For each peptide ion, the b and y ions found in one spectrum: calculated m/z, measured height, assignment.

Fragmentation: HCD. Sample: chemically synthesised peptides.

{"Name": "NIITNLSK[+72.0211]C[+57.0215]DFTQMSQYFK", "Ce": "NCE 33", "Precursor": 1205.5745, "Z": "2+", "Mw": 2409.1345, "productMz": [147.113,228.134,294.181,341.218,442.266,457.245,556.309,585.303,669.393,672.335,803.376,931.434,1032.482,1179.550,1294.577], "y": [12,100,25,33,16,24,8,9,11,35,21,13,13,12,9], "ion": ["y1","b2","y2","b3","b4","y3","b5","y4","b6","y5","y6","y7","y8","y9","y10"]}

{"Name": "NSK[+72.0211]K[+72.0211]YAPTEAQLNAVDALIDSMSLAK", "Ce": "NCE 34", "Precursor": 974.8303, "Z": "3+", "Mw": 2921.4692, "productMz": [147.113,202.082,218.150,331.234,402.198,418.266,582.283,602.314,636.339,667.355,751.365,765.378,836.415,864.450,977.534,1048.571,1163.598,1262.666,1333.703,1447.746,1589.781], "y": [7,5,15,11,51,23,9,42,27,15,29,21,47,27,24,29,59,35,100,18,7], "ion": ["y1","b2","y2","y3","b3","y4","b9^2+","b4","y6","y13^2+","y7","b5","b6","y8","y9","y10","y11","y12","y13","y14","b13"]}

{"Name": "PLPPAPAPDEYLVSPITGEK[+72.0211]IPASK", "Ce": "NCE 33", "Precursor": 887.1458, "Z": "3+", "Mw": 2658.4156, "productMz": [147.113,211.144,234.145,305.182,402.235,476.287,515.319,573.340,606.845,644.377,650.361,715.435,844.477,856.456,901.499,902.491,985.499,1002.547,1115.631,1148.562,1212.683,1261.646,1299.715,1360.715,1398.784,1447.747], "y": [7,15,17,6,100,9,10,2,8,19,4,9,3,2,23,10,31,31,6,36,32,15,15,8,5,9], "ion": ["y1","b2","y2","y3","y4","b5","y5","b6","y11^2+","b7","y12^2+","y6","y7","b9","y8","y16^2+","b10","y9","y10","b11","y11","b12","y12","b13","y13","b14"]}

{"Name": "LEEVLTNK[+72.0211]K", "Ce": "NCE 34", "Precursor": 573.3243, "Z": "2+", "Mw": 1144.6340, "productMz": [147.113,243.134,338.205,347.229,372.177,461.272,471.245,562.320,675.404,774.472,799.420,903.515,1032.557], "y": [36,100,3,48,43,31,11,83,95,45,16,81,29], "ion": ["y1","b2","y5^2+","y2","b3","y3","b4","y4","y5","y6","b7","y7","y8"]}

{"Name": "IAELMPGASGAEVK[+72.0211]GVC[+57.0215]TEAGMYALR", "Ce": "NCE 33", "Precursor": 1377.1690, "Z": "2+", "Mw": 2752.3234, "productMz": [175.119,185.128,314.171,427.255,558.296,710.365,781.403,813.903,1011.493], "y": [34,27,100,32,17,16,20,14,25], "ion": ["y1","b2","b3","b4","b5","y6","y7","y14^2+","y9"]}

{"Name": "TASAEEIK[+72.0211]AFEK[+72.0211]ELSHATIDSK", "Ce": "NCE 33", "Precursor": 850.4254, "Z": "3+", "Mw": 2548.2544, "productMz": [147.113,173.092,234.145,260.124,331.161,349.172,460.204,563.304,625.301,634.341,650.841,715.362,771.400,788.896,824.415,858.432,924.473,971.516,981.015,1045.536,1100.558,1300.674,1429.717,1576.785,1647.822], "y": [40,100,92,38,25,43,11,23,12,27,13,14,25,37,63,44,56,37,27,18,33,37,28,49,28], "ion": ["y1","b2","y2","b3","b4","y3","b5","y5","b11^2+","y6","y11^2+","y12^2+","y7","y13^2+","y14^2+","y8","y15^2+","y9","y16^2+","y17^2+","y10","y11","y12","y13","y14"]}

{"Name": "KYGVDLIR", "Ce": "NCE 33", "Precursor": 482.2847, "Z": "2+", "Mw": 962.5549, "productMz": [175.119,288.203,292.166,349.187,401.287,418.237,448.255,516.314,563.282,615.382,672.404,676.366,835.467], "y": [22,3,4,1,22,1,1,11,1,5,90,2,100], "ion": ["y1","y2","b2","b3","y3","y7^2+","b4","y4","b5","y5","y6","b6","y7"]}

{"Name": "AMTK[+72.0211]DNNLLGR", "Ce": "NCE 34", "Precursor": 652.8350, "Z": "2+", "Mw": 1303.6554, "productMz": [175.119,203.085,232.140,304.133,345.224,458.309,501.272,551.796,572.352,686.394,801.421,1001.537,1102.585], "y": [20,23,41,5,26,12,7,5,11,34,100,46,65], "ion": ["y1","b2","y2","b3","y3","y4","y8^2+","y9^2+","y5","y6","y7","y8","y9"]}

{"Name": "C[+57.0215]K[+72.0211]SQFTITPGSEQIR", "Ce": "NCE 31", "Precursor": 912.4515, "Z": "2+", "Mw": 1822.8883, "productMz": [175.119,288.203,416.262,545.304,632.336,689.358,732.378,786.410,824.361,832.436,887.458,937.445,1000.542,1101.590,1248.658,1376.717,1463.749], "y": [17,2,14,3,3,5,1,100,3,1,61,3,26,45,33,12,37], "ion": ["y1","y2","y3","y4","y5","y6","y13^2+","y7","b6","y14^2+","y8","b7","y9","y10","y11","y12","y13"]}

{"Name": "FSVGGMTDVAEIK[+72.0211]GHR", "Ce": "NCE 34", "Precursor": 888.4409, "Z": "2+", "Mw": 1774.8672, "productMz": [175.119,235.108,312.178,369.199,391.198,448.219,491.277,569.315,599.315,682.399,693.346,721.856,771.391,795.334,811.442,882.479,981.548,1096.575,1197.622,1328.663,1385.684,1442.706,1541.774], "y": [44,32,8,33,4,4,3,30,4,48,3,9,8,5,38,98,55,58,100,27,35,86,8], "ion": ["y1","b2","y2","y3","b4","b5","y8^2+","y4","y10^2+","y5","y12^2+","y13^2+","y14^2+","b8","y6","y7","y8","y9","y10","y11","y12","y13","y14"]}